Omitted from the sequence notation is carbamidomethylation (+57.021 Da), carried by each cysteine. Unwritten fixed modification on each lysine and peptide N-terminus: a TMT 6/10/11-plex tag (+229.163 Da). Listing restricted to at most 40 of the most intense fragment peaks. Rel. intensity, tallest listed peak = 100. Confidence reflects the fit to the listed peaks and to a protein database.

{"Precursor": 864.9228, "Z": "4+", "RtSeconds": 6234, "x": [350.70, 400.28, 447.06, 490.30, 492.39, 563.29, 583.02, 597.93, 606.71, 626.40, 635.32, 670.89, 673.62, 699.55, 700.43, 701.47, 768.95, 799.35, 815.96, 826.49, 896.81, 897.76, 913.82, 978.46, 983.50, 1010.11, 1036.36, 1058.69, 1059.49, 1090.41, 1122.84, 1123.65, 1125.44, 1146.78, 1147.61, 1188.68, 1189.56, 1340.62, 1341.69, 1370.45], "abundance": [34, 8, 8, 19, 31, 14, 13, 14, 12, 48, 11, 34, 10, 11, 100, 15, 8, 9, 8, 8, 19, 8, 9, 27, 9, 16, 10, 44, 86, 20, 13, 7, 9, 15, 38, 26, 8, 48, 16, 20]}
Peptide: VEFDEEFSGAPVEGAGEEALT(ph)PSVPINK (confidence 90%)
PTMs: phosphorylation on T21
Mass error: -4.9 ppm
Matched intensity: 68%
Bonds covered: 13 of 27
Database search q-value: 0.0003
Observed mass: 3455.662 Da
Fragment matches: {"350.70": "y4²⁺", "400.28": "y5²⁺", "490.30": "y2", "492.39": "y7²⁺", "563.29": "b7²⁺", "583.02": "y8²⁺", "635.32": "b9²⁺", "670.89": "b10²⁺", "700.43": "y4", "701.47": "y4 13C", "768.95": "b12²⁺", "799.35": "y5", "896.81": "y15²⁺", "978.46": "b6", "983.50": "y7", "1010.11": "y18-H3PO4²⁺", "1059.49": "y18²⁺", "1090.41": "b19²⁺", "1122.84": "y20²⁺", "1125.44": "b7", "1188.68": "b21-H3PO4²⁺", "1340.62": "b10", "1341.69": "b10 13C"}

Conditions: Sample origin: Homo sapiens. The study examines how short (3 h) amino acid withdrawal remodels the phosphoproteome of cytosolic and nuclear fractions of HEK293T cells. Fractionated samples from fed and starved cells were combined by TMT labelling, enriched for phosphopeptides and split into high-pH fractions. Sample conditions: strain: HEK293T; material: cells; extract: phosphopeptide enrichment (Fe-NTA); fraction: 4. Protease: trypsin. These are CID spectra acquired on Orbitrap Fusion Lumos. The fragment scans are low resolution (about ±0.5 m/z).